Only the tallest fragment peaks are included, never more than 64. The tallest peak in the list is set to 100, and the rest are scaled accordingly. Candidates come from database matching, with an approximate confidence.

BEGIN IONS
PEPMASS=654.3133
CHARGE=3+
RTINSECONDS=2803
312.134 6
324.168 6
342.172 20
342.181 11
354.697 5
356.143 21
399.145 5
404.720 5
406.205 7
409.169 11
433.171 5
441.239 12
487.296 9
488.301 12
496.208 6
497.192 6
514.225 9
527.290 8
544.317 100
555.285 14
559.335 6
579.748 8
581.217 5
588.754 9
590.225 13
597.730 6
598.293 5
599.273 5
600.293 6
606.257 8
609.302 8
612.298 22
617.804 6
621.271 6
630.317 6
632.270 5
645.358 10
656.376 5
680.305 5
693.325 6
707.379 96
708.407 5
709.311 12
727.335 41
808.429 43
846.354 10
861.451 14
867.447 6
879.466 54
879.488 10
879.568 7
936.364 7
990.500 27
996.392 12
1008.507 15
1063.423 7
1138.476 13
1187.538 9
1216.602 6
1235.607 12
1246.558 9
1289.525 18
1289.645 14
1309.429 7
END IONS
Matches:
1. NVQVNGDPEEATYGNVVR [99%]
PTMs: none; Elemental formula: C82H129N25O31; Calculated monoisotopic mass: 1959.9286 Da; Precursor error: -5.4 ppm; Explained intensity: 58%; Bonds covered: 11 of 17; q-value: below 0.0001; From protein: Complement factor H (A0A8C9YDB2); Location: 161-178
Fragment annotation:
y(5) 544.32
y(6) 707.38
y(8) 879.47
y(7) 808.43
b(7) 727.34
y(9)-H2O 990.50
b(6) 612.30
internal PEE 356.14
y(9) 1008.51
y(8)-H2O 861.45
b(5) 555.29
b(4) 441.24
b(3) 342.18
y(4) 487.30
y(5)-NH3 527.29
y(11)-H2O 1216.60
y(11)++ 617.80
b(3)-H2O 324.17
y(7)++ 404.72

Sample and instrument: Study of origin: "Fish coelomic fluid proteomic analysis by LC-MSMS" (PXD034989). Digestion was done with trypsin. Source instrument: timsTOF Pro.